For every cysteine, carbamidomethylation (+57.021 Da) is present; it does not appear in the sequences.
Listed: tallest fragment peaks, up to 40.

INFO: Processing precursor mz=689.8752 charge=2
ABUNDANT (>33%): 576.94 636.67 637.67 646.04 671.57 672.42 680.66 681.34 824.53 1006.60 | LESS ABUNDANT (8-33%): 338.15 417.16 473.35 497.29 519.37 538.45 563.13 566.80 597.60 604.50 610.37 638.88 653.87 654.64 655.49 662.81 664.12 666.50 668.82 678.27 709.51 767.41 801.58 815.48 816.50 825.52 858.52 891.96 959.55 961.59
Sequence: LLDNVDVINHAR
Probability: 0.99
Modifications: none
Molecular formula: C59H99N19O19
Monoisotopic mass: 1377.7365 Da
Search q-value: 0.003
Neutral mass: 1377.736 Da
Residues whose order the peaks leave open: N4-V5, N9-R12
Matched peaks: {"497.29": "y4", "519.37": "y9^2", "538.45": "b5-NH3", "576.94": "y10^2", "610.37": "y5", "680.66": "prec-H2O^2", "709.51": "y6", "824.53": "y7", "825.52": "y7 13C"}

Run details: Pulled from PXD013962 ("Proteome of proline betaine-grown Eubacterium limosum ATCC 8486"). This one is from Eubacterium limosum. Experimental condition: strain: ATCC 8486; material: cells; medium: defined medium with 50 mM proline betaine; treatment: growth substrate proline betaine. enzyme=trypsin. The instrument was Orbitrap Fusion. Expect fragment mass errors of up to 0.5 m/z.